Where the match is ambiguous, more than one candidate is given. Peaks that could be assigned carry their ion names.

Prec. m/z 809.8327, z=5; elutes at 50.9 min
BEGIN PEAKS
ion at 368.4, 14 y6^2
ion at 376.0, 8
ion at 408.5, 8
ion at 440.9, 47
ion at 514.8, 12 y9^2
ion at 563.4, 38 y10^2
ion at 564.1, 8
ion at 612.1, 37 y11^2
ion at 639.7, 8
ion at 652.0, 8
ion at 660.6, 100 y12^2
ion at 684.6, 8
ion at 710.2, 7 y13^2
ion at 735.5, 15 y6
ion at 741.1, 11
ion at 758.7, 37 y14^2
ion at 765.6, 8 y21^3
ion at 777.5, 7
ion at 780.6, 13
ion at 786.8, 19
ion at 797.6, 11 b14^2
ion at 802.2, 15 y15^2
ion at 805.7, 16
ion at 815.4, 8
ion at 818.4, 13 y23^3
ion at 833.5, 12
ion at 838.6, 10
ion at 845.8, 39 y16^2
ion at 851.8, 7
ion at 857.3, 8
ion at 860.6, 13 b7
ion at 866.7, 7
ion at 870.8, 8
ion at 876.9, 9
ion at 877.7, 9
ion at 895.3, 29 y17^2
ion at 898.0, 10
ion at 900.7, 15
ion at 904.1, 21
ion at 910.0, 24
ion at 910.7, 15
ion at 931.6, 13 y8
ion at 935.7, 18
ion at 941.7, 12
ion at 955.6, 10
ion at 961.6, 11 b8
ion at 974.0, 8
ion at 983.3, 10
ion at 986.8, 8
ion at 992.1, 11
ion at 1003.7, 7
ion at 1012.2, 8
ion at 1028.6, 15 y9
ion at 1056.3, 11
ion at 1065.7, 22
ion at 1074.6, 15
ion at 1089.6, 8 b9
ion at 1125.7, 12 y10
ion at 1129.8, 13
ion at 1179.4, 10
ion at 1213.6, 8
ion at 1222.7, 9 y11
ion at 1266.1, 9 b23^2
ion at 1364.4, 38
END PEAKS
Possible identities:
- TQTYRPLTKSTSDNGTETFKVSSPVPPPPPVPPIRPR, 99%
Intensity explained: 47% | Precursor neutral mass: 4044.127 Da | Order not fixed by the main ion series: T1-L7, S10-N14, G15-T16, E17-K20, P30-V31, P32-R37

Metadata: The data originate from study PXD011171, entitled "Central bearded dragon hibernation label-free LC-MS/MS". The specimen is from Pogona vitticeps. The digestion used trypsin. Note that the instrument was Orbitrap Fusion Lumos. The fragment scans are low resolution (about ±0.5 m/z).